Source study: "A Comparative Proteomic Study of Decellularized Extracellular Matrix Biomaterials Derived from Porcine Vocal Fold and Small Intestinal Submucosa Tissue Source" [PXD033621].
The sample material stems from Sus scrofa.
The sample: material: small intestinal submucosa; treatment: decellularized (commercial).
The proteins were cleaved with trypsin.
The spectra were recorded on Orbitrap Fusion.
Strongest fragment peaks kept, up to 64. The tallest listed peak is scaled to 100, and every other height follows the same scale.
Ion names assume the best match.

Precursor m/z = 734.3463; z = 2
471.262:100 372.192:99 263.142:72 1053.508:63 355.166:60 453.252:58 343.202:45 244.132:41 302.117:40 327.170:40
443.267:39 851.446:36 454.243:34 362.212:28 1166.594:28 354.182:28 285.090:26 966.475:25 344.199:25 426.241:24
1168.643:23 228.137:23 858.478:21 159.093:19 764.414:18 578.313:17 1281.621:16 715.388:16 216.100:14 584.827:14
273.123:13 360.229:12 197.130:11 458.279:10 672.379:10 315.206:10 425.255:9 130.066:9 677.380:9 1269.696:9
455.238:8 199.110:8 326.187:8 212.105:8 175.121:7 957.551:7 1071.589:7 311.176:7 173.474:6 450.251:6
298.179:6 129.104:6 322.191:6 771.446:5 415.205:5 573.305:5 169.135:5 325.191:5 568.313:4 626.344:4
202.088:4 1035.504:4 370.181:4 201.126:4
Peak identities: 175.121 y1 | 322.191 y2 | 450.251 y3 | 578.313 y4 | 677.380 y5 | 764.414 y6 | 851.446 y7 | 966.475 y8 | 1053.508 y9 | 1166.594 y10 | 1281.621 y11 | 302.117 b2 | 415.205 b3 | 1035.504 y9-18 | 159.093 immonium W
Ranked matches:
- WDISDSSVQQFR (almost certain, 99%)
Mods: none; Molecular formula: C64H94N18O22; Precursor mass error: -0.7 ppm; Matched intensity: 22%; Bonds covered: 11 of 11; Neutral mass: 1466.678 Da; Residues the ladder does not order: none